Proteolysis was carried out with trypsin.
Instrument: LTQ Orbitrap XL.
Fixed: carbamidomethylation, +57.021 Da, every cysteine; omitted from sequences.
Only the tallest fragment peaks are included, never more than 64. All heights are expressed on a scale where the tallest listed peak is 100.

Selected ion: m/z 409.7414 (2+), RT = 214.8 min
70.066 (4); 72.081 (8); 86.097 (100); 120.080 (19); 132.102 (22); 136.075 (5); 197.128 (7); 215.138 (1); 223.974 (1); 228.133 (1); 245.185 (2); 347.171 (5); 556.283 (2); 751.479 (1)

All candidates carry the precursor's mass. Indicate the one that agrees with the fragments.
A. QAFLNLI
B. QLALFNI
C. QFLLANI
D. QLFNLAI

Candidate A. In terms of matched b and y ions, the counts are 3 for A, 1 for B, 1 for C and 1 for D.

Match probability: 95%
Assigned peaks: 86.097 Imm-L/I; 120.080 Imm-F; 132.102 y1+; 228.133 LN internal; 245.185 y2+; 347.171 b3+; 556.283 b5-H2O+